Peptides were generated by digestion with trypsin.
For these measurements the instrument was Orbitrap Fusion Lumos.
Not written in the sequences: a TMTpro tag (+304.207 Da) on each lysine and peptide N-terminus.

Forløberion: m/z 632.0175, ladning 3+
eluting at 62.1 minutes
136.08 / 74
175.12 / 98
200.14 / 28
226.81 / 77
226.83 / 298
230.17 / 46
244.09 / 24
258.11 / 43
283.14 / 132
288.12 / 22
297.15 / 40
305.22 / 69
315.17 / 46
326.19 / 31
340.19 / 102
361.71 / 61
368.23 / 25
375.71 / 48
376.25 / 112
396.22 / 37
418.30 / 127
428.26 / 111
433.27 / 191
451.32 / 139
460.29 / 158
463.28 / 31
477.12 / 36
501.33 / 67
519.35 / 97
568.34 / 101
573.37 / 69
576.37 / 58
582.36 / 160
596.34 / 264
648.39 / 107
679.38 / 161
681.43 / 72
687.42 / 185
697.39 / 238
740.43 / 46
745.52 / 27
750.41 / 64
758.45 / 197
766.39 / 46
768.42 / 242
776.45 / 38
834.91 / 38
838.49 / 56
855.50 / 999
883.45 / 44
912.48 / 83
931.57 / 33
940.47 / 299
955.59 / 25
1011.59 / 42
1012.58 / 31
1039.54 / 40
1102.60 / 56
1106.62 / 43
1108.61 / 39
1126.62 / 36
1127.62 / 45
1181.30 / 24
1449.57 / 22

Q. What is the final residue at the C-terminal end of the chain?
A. Arginine [R].

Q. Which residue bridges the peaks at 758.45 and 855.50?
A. The interval measures 97.05 and matches proline (P), residue mass 97.05.

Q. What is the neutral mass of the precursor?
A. By the relation M = (m/z − 1.00728) × 3, M is 1893.031 Da.

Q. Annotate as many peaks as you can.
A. 175.12: y1 +R | 460.29: y4 +SVV | 573.37: y5 +I | 687.42: y6 +N | 758.45: y7 +A | 855.50: y8 +P | 428.26: y8²⁺ | 1011.59: y10 +GV | 1126.62: y11 +N(deam) | 376.25: b1 +A | 433.27: b2 +G | 596.34: b3 +Y | 697.39: b4 +T | 768.42: b5 +A | 883.45: b6 +N(deam) | 940.47: b7 +G | 1039.54: b8 +V | 838.49: y8-NH3 | 1108.61: y11-H2O | 679.38: b4-H2O | 750.41: b5-H2O | 568.34: a3 | 740.43: a5 | 912.48: a7 | 244.09: int AN(deam)G | 283.14: int PAN | 288.12: int TAN(deam) | 297.15: int NIS-H2O | 315.17: int NIS | 396.22: int PANI | 136.08: Y immonium | 305.22: tag ion | 1127.62: y11 isotope

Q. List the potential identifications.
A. AGYTAN(deam)GVPANISVVR, probability 99%